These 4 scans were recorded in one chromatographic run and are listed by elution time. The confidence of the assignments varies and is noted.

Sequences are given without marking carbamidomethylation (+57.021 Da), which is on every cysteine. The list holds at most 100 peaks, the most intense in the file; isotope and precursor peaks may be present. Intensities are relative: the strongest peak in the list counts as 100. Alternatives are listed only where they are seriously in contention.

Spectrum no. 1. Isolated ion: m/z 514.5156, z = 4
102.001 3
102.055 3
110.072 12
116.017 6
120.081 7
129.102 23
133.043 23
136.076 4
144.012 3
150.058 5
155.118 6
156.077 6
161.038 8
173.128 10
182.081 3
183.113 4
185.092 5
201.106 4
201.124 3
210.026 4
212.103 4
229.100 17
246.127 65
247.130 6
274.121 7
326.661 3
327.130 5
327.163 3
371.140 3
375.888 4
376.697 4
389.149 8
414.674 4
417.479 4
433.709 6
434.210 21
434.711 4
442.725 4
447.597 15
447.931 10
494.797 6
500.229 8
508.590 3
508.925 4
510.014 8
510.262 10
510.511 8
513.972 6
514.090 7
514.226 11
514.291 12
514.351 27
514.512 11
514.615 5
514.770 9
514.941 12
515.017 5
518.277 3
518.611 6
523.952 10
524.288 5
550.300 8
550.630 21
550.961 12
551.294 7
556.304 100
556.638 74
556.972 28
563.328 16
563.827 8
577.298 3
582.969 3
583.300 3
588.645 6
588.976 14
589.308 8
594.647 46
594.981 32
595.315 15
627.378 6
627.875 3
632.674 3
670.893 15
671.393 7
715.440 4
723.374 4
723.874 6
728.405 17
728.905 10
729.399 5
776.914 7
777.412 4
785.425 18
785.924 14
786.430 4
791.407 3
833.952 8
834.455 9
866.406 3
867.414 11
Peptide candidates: unidentified
Neutral mass: 2054.033 Da

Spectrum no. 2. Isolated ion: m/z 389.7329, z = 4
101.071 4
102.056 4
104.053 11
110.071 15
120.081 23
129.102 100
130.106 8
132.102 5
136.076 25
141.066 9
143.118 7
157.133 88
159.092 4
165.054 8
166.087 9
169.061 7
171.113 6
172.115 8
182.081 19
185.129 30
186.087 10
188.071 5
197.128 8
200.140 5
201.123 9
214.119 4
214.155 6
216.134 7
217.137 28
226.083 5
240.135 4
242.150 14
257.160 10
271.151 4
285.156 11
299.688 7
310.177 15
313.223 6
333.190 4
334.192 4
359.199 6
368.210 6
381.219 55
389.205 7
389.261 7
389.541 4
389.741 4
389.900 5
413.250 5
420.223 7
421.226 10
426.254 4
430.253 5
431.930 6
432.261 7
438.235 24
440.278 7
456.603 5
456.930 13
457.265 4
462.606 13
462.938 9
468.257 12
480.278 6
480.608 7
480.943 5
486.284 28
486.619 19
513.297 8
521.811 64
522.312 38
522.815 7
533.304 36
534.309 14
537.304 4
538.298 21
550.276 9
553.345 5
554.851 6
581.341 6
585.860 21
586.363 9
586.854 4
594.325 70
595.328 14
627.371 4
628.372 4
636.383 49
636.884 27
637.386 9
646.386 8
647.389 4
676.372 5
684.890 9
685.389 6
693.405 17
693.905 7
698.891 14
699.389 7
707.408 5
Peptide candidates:
1. VANTKPIRPRIQY (95%)
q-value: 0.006
Neutral mass: 1554.902 Da
Fragment matches:
ion	m/z
Imm-Q	101.071
Imm-Y	136.076
a2	143.118
b2	171.113
y1	182.081
a3	257.160
b3	285.156
b8-NH3^2	432.261
y11^3	462.606
y11^3+i	462.938
y12^3	486.284
y12^3+i	486.619
y8-NH3^2	513.297
y8^2	521.811
y8^2+i	522.312
y8^2+2i	522.815
y9^2	585.860
y9^2+i	586.363
b6-NH3	594.325
b6-NH3+i	595.328
y10-H2O^2	627.371
y10^2	636.383
y10^2+i	636.884
y10^2+2i	637.386
y5	676.372
y11-NH3^2	684.890
y11-NH3^2+i	685.389
y11^2	693.405
y11^2+i	693.905
b7-NH3	707.408

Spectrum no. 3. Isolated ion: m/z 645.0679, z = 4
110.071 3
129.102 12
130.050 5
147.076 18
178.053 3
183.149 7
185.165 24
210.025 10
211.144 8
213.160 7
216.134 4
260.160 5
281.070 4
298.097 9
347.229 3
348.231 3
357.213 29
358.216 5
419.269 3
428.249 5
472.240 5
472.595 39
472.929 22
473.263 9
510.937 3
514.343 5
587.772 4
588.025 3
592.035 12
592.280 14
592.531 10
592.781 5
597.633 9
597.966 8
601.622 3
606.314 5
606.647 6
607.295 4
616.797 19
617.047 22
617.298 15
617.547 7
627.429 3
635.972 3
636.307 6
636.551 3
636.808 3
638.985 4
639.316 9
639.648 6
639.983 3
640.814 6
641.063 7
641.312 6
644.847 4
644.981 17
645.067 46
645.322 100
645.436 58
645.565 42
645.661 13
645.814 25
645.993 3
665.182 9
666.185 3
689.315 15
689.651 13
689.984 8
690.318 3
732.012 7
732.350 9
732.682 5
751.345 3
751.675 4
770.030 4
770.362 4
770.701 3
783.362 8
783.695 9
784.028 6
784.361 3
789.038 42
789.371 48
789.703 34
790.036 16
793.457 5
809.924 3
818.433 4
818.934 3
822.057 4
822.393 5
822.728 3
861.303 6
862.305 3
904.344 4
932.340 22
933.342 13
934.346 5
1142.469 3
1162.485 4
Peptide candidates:
1. LVGNKCDMEDERVVSSERGRQL (90%)
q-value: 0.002
Neutral mass: 2576.242 Da
Fragment matches:
ion	m/z
a2	185.165
b2	213.160
y2	260.160
y12^3	472.595
y12^3+i	472.929
y12^3+2i	473.263
y13^3	510.937
y15^3	597.633
y15^3+i	597.966
y21^4	616.797
y21^4+i	617.047
y21^4+2i	617.298
y21^4+3i	617.547
y16^3	635.972
y16^3+i	636.307
p-NH3^4	640.814
p-NH3^4+i	641.063
p-NH3^4+2i	641.312
p^4	645.067
p^4+i	645.322
y17^3	689.315
y17^3+i	689.651
y17^3+2i	689.984
y17^3+3i	690.318
y18^3	732.012
y18^3+i	732.350
y18^3+2i	732.682
y19^3	770.030
y19^3+i	770.362
y19^3+2i	770.701
y20^3	789.038
y20^3+i	789.371
y20^3+2i	789.703
y20^3+3i	790.036
y21^3	822.057
y21^3+i	822.393
y21^3+2i	822.728
b10	1162.485

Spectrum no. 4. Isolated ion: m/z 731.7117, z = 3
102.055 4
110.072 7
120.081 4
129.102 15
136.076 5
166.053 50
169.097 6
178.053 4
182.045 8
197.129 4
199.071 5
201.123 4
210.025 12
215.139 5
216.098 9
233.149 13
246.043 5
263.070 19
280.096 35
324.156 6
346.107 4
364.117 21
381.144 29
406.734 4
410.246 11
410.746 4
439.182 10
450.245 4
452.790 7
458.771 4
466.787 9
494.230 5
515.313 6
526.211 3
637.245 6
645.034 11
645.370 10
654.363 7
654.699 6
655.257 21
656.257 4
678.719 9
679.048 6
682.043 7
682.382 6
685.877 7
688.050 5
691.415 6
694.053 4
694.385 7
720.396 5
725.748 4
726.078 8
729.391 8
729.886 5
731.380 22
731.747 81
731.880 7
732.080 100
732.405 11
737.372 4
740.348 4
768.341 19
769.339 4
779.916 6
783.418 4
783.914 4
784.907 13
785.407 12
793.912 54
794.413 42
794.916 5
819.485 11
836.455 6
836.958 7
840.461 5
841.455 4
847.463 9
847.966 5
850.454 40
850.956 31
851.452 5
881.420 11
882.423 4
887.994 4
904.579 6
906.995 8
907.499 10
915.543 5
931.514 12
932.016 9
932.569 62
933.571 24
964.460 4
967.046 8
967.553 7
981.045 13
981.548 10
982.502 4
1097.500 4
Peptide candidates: no confident match
Neutral mass: 2192.113 Da

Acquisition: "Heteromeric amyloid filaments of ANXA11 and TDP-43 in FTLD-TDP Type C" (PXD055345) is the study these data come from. Origin (species): Homo sapiens. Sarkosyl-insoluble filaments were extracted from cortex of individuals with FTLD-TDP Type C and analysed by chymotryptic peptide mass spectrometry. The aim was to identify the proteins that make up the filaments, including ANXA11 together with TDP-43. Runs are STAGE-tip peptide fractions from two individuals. Enzymatic digestion was performed using chymotrypsin. The mass spectrometer used was Q Exactive Plus, with HCD as the fragmentation method.